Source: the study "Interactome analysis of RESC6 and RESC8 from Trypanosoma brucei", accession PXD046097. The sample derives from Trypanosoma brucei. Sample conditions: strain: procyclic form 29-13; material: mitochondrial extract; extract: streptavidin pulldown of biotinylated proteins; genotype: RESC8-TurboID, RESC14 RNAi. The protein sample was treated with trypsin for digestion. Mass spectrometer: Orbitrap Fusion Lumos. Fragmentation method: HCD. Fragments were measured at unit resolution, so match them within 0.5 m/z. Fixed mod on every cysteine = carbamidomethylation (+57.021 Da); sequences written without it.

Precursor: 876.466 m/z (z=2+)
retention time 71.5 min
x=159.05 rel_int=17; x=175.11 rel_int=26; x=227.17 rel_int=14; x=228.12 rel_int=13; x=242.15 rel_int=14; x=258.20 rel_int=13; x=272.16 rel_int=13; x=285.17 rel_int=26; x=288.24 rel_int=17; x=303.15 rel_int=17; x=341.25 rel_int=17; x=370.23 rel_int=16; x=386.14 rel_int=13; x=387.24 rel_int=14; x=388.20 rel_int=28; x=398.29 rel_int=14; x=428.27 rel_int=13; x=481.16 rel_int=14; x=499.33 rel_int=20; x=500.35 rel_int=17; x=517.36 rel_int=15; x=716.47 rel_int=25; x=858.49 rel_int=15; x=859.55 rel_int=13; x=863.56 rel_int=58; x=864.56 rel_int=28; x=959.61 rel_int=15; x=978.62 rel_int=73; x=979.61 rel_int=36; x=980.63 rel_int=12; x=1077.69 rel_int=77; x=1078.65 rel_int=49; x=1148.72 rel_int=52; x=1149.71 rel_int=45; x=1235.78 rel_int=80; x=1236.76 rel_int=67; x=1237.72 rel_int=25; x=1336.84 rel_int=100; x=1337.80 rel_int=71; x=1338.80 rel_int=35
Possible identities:
1. ASSGLTSAVDFSELVLR, firm, 99%
PTMs: none; Elemental formula: C76H126N20O27; Calculated monoisotopic mass: 1750.9101 Da; Explained intensity: 79%; Cleavages seen: 12 of 16; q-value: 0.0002
Assigned peaks: b2 159.05 | y1 175.11 | b4-H2O 285.17 | y2 288.24 | b4 303.15 | y3-NH3 370.23 | y3 387.24 | a5 388.20 | b5-H2O 398.29 | b6-H2O 499.33 | b6 517.36 | y6 716.47 | y7 863.56 | y7 isotope 864.56 | y8 978.62 | y8 isotope 979.61 | y9 1077.69 | y9 isotope 1078.65 | y10 1148.72 | y10 isotope 1149.71 | y11 1235.78 | y11 isotope 1236.76 | y12 1336.84 | y12 isotope 1337.80